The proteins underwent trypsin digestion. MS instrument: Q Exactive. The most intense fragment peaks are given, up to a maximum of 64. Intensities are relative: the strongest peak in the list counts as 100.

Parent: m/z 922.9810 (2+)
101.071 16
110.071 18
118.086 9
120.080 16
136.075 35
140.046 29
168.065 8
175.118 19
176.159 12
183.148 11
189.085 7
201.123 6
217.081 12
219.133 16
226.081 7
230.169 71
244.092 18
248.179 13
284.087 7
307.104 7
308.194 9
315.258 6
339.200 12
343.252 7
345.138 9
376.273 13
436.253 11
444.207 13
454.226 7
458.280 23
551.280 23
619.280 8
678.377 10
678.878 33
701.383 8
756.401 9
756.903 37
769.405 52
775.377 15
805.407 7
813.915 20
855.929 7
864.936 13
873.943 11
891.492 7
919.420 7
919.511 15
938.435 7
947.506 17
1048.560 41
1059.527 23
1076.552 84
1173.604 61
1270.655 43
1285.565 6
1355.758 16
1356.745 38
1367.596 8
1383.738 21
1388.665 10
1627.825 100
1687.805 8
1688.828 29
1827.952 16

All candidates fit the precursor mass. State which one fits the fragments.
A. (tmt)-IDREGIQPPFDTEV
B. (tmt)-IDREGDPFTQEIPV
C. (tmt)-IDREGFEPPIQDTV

The answer is C. In terms of matched b and y ions, the counts are 3 for A, 3 for B and 12 for C.

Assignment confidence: almost certain
Ions assigned: imm Q 101.071, y1+ 118.086, imm F 120.080, y2-H2O+ 201.123, y2+ 219.133, intact tag 230.169, internal-PPI 308.194, a1+ 315.258, internal-PIQ 339.200, b1+ 343.252, internal-QDT 345.138, internal-PPIQ 436.253, y4-H2O+ 444.207, internal-PIQD 454.226, b2+ 458.280, internal-PPIQD 551.280, b11++ 756.401, y7+ 769.405, b12-NH3++ 805.407, b12++ 813.915, b13-NH3++ 855.929, a6+ 919.511, b6+ 947.506, a7+ 1048.560, b7-NH3+ 1059.527, b7+ 1076.552, b8+ 1173.604, b9+ 1270.655, b10+ 1383.738